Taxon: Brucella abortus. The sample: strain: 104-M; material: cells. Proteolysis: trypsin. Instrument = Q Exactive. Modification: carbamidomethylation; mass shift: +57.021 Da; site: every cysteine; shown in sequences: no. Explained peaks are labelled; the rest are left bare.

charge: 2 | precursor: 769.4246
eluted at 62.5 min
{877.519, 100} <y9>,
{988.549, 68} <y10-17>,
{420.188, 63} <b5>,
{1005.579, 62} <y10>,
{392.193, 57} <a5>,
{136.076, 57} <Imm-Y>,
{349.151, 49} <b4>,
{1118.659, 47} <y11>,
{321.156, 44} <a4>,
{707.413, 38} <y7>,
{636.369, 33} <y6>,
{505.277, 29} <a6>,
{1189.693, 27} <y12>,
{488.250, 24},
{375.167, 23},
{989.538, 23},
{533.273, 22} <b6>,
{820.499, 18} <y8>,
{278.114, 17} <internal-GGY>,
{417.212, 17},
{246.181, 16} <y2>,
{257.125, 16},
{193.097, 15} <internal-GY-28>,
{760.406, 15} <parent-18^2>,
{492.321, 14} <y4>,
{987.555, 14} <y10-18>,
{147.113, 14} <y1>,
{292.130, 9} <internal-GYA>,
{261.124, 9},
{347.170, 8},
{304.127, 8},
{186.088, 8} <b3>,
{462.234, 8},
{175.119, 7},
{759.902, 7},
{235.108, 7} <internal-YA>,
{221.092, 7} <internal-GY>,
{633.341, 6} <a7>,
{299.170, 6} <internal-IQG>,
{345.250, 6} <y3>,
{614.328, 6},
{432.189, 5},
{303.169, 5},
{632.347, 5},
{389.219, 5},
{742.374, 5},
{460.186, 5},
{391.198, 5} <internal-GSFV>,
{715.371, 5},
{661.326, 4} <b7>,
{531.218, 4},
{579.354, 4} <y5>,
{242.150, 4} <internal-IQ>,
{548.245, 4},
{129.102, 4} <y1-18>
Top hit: AGGYAIQGLAGSFVVK, probability 0.99
Modifications: none
Formula: C71H112N18O20
Error: +3.0 ppm
Bonds covered: 13 of 15
Protein: dTTP/UTP pyrophosphatase (BruAb1_0276, Q57FA3)
Observed mass: 1536.835 Da
Order not fixed by the main ion series: A1-G3